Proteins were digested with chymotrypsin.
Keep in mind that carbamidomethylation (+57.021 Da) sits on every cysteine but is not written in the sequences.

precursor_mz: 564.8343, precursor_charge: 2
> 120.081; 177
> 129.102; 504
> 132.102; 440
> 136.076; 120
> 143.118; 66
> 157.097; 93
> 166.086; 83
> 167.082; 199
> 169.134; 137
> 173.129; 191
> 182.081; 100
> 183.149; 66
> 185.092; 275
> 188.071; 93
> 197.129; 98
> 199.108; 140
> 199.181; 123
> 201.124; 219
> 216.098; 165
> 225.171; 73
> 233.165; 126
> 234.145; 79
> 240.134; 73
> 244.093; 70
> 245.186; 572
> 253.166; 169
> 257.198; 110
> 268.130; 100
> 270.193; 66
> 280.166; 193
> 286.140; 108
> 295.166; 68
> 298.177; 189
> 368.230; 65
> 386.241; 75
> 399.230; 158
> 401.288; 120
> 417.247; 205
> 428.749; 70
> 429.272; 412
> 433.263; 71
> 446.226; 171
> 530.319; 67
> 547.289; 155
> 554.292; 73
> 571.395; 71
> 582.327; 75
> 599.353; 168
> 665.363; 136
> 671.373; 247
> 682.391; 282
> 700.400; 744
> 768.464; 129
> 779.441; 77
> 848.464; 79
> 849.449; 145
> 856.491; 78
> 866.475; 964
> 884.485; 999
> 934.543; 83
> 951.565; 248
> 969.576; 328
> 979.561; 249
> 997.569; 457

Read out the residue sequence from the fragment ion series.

The precursor appears at m/z 564.8343 with charge 2+; its neutral mass is 1127.654 Da.

The y series is read from the C-terminus and starts from water plus a proton (19.018):
y1 132.102: +113.084 = L/I
y2 245.186: +113.084 = L/I
y4 429.272: +184.086 = a mass that would fit P + S
y5 530.319: +101.047 = T
From the final y ion to the full peptide (MH+): 598.34 = a gap of unknown composition

b ions in order from the N-terminus, measured from a proton (1.007):
b2 257.198: +256.191 = possibly K + K
b3 386.241: +129.043 = E
b5 599.353: +213.112 = a mass that would fit G + R, or N + V
b6 700.400: +101.047 = T
b8 884.485: +184.085 = a mass that would fit P + S
b9 997.569: +113.084 = L/I
Remainder from the last b ion to MH+ minus water: 113.08 = L/I

What the steps support is (256.191 Da)E(213.112 Da)T(184.085 Da)LL; they leave the rest open. Any L could be I.

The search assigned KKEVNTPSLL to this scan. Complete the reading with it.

256.191: KK, 256.190 by calculation
213.112: VN, 213.111 by calculation
184.085: PS, 184.085 by calculation
Total: 1127.655 Da calculated, 1127.654 Da from the precursor.

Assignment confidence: 99%
Interpreted peaks:
132.10 → y1
157.10 → internal PS-CO
167.08 → internal PS-H2O
173.13 → internal SL-CO
185.09 → internal PS
199.11 → internal TP
201.12 → internal SL
216.10 → internal NT
245.19 → y2
257.20 → b2
268.13 → internal TPS-H2O
280.17 → internal PSL-H2O
286.14 → internal TPS
298.18 → internal PSL
368.23 → b3-H2O
386.24 → b3
399.23 → b7(2+)
429.27 → y4
530.32 → y5
582.33 → b5-NH3
599.35 → b5
682.39 → b6-H2O
700.40 → b6
779.44 → b7-H2O
856.49 → a8
866.48 → b8-H2O
884.49 → b8
969.58 → a9
979.56 → b9-H2O
997.57 → b9